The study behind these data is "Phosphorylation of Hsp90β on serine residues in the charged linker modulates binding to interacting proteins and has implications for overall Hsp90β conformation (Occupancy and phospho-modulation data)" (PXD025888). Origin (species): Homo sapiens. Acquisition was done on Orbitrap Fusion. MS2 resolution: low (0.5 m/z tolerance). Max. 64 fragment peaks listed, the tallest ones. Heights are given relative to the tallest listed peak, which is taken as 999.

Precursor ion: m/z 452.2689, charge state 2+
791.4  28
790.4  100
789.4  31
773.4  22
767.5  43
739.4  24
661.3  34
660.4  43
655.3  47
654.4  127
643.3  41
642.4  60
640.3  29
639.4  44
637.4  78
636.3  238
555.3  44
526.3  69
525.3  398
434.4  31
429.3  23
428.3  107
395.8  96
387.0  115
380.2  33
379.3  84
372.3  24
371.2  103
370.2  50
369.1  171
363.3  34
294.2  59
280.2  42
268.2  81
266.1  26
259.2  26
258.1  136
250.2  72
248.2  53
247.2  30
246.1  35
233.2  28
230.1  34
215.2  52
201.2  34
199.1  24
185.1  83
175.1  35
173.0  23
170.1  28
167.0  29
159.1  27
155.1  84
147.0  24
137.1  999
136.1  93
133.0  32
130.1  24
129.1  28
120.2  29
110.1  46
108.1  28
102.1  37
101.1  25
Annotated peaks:
y1-H2O	137.1
y4	525.3
b5	636.3
y5	654.4
y6-H2O(2+)	387.0
y3	428.3
y6	790.4
y6(2+)	395.8
y1	155.1
b3	379.3
y2	268.2
y4 iso1	526.3
y5 iso1	655.3
b2-NH3	233.2
y6 iso1	791.4
y3 iso1	429.3
y6-NH3	773.4
Top hit: LK(+8)EPC(cam)LK(+8)
Confidence: 0.99
Competing matches: none
Chemical formula: C27[13C]12H70N6[15N]4O11S
Mass error: +0.2 ppm
Bond coverage: 6 of 6
Source protein: Dynamin-2 (DNM2, P50570)
Protein's organism: Homo sapiens
Precursor neutral mass: 902.523 Da
Order not shown by the fragments: none